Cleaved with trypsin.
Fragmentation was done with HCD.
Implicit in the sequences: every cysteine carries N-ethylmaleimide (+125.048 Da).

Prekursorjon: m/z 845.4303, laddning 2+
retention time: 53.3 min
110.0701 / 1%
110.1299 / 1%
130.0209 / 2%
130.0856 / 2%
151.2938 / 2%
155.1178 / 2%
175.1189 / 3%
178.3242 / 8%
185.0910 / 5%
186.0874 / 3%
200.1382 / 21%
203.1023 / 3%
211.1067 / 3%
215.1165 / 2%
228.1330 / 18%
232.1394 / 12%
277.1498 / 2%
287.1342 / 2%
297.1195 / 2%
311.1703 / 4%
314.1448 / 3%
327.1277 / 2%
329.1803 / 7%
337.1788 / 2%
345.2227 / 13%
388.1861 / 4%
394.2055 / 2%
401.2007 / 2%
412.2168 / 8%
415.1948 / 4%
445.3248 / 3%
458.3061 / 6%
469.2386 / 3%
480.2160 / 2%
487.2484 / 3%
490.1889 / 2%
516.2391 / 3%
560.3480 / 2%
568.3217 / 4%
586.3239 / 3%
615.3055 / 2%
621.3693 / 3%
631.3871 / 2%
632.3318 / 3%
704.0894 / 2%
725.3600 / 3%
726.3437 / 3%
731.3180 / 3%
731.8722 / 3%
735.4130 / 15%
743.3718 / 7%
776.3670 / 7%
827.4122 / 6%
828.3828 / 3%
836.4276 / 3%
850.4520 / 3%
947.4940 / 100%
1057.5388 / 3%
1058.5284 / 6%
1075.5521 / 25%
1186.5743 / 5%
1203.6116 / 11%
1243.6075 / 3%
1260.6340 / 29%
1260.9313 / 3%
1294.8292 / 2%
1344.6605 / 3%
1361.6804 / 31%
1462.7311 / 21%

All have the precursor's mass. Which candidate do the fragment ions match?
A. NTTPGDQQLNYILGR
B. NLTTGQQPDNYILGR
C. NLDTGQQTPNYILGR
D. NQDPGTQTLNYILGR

Candidate B: NLTTGQQPDNYILGR.

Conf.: confident, 99%
Explained peaks:
175.1189: y1
185.0910: TT-H2O internal
186.0874: GQ internal
200.1382: a2
203.1023: TT internal
211.1067: b2-NH3
215.1165: y2-NH3
228.1330: b2
232.1394: y2
287.1342: TGQ internal
311.1703: b3-H2O
314.1448: GQQ internal
327.1277: PDN internal
329.1803: b3
345.2227: y3
412.2168: b4-H2O
415.1948: TGQQ internal
458.3061: y4
469.2386: b5-H2O
487.2484: b5
490.1889: PDNY internal
615.3055: b6
621.3693: y5
725.3600: b7-H2O
726.3437: b7-NH3
731.8722: y13++
735.4130: y6
743.3718: b7
836.4276: prec-H2O++
850.4520: y7
947.4940: y8
1057.5388: y9-H2O
1058.5284: y9-NH3
1075.5521: y9
1186.5743: y10-NH3
1203.6116: y10
1243.6075: y11-NH3
1260.6340: y11
1344.6605: y12-NH3
1361.6804: y12
1462.7311: y13